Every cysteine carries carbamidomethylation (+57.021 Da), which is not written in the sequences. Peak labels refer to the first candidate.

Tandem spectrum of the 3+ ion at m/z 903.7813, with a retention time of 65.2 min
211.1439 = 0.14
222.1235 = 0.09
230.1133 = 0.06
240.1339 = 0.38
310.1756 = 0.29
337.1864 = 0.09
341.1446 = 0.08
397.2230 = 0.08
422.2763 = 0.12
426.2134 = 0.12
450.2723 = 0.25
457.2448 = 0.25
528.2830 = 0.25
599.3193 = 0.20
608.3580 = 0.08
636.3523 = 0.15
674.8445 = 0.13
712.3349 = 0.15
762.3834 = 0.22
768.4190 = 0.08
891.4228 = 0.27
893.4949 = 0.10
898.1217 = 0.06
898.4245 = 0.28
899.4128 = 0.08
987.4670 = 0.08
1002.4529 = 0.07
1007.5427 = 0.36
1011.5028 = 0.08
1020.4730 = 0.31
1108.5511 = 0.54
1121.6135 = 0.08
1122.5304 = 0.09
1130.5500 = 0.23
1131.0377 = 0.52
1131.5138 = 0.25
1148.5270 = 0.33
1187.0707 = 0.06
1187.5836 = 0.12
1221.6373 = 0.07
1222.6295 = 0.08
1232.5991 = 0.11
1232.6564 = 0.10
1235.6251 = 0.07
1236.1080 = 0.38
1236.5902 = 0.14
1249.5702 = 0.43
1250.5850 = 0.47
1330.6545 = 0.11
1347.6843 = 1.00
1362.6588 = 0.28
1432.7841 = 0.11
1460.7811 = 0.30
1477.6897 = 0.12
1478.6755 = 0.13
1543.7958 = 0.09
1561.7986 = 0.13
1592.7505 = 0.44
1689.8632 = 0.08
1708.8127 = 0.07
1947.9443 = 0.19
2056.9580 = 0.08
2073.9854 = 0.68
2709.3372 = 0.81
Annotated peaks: 310.1756 -> y2; 457.2448 -> y3; 528.2830 -> y4; 599.3193 -> y5; 762.3834 -> y6; 891.4228 -> y7; 1020.4730 -> y8; 1148.5270 -> y9; 1249.5702 -> y10; 1362.6588 -> y11; 1477.6897 -> y12; 2073.9854 -> y17; 1130.5500 -> y18++; 1187.0707 -> y19++; 1235.6251 -> y20++; 240.1339 -> b2; 337.1864 -> b3; 450.2723 -> b4; 636.3523 -> b5; 893.4949 -> b7; 1007.5427 -> b8; 1232.6564 -> b10; 1347.6843 -> b11; 1460.7811 -> b12; 1561.7986 -> b13; 1689.8632 -> b14; 1947.9443 -> b16; 1002.4529 -> y8-H2O; 1131.5138 -> y9-NH3; 2056.9580 -> y17-NH3; 222.1235 -> b2-H2O; 1330.6545 -> b11-NH3; 1543.7958 -> b13-H2O; 422.2763 -> a4; 608.3580 -> a5; 898.1217 -> precursor-NH3+++; 2709.3372 -> precursor; 211.1439 -> int(PI); 230.1133 -> int(TQ); 341.1446 -> int(PQD); 397.2230 -> int(PIW); 768.4190 -> int(PIWTRN)
Plausible peptides:
- (pyro)-QKPIWTRNPQDITQEEYAAFYK (confidence 99%)
Elemental formula: C125H181N31O37
Monoisotopic mass: 2708.3235 Da
Bonds covered: 17 of 21
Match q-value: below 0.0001
Protein match: Histidine kinase/HSP90-like ATPase domain-containing protein (SMACR_04445, A0A8S8ZWW4)
Location: 272-293
Protein's organism: Sordaria macrospora
Order not shown by the fragments: Q1-K2, T6-R7, P9-Q10, Y21-K22

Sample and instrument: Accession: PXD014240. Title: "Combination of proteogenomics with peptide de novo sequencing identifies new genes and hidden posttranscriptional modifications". The specimen is from Sordaria macrospora. Experimental condition: strain: R19027 (wild type); genotype: wild type; genome: PRJNA391581; material: mycelium; time: 7 days; medium: BMM liquid medium; method: trypsin digestion, pH 8. Enzymatic digestion was performed using trypsin.